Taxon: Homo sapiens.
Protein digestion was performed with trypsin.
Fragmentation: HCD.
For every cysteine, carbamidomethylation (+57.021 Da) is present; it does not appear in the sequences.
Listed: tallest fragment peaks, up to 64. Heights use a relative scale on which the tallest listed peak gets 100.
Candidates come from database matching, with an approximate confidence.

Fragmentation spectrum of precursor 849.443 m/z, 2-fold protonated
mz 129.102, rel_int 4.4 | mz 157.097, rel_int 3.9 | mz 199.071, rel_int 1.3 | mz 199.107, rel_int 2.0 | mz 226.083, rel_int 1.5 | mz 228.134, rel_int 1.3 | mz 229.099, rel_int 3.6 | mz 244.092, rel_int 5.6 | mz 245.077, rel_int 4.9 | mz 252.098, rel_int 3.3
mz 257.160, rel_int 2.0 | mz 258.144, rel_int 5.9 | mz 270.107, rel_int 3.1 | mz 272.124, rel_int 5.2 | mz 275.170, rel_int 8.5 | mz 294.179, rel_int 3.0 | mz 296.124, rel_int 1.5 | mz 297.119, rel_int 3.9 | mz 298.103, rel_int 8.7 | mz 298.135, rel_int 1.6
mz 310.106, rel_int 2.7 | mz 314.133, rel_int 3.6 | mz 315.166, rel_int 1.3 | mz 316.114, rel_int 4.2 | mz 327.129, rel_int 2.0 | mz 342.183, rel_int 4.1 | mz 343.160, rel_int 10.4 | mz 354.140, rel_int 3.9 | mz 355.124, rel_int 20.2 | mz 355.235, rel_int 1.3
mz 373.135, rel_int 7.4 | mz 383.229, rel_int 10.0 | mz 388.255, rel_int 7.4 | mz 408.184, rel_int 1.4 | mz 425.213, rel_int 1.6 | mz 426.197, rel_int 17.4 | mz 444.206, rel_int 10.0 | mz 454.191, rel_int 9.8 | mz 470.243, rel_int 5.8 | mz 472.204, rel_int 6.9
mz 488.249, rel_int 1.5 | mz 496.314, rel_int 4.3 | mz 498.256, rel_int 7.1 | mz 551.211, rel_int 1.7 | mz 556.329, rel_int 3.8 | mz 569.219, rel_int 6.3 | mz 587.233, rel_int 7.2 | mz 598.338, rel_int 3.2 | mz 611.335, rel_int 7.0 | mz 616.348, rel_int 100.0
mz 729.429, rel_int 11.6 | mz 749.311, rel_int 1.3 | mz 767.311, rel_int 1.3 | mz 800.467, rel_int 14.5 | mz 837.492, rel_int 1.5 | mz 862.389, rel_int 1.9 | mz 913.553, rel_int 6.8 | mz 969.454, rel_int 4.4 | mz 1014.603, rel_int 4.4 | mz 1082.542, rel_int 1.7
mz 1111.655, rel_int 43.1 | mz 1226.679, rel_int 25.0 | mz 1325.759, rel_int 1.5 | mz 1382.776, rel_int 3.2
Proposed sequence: EN(deam)AGVDPTLAIPMIQK
Certainty: very strong
Modifications: deamidation on N2 | Elemental formula: C74H124N18O25S | Intensity explained: 84% | Bonds covered: 12 of 15 | Species: Homo sapiens | Observed mass: 1696.871 Da | Order not fixed by the main ion series: E1-N2, P12-M13, Q15-K16
Marked peaks: y1-H2O at 129.102, int(GV) at 157.097, int(PT) at 199.107, int(AGV) at 228.134, int(PM) at 229.099, int(N(deam)AG) at 244.092, b2 at 245.077, y2-H2O at 257.160, y2-NH3 at 258.144, int(GVD) at 272.124, y2 at 275.170, int(DPT-H2O) at 296.124, b3-H2O at 298.103, int(DPT) at 314.133, b3 at 316.114, int(IPM) at 342.183, int(N(deam)AGV) at 343.160, b4-H2O at 355.124, b4 at 373.135, int(PTLA) at 383.229, y3 at 388.255, a5 at 444.206, b5-H2O at 454.191, int(PMIQ) at 470.243, b5 at 472.204, int(PTLAI) at 496.314, y10(2+) at 556.329, b6-H2O at 569.219, b6 at 587.233, y5 at 616.348, y6 at 729.429, b8-H2O at 767.311, y7 at 800.467, y8 at 913.553, b10 at 969.454, y9 at 1014.603, b11 at 1082.542, y10 at 1111.655, y11 at 1226.679, y12 at 1325.759, y13 at 1382.776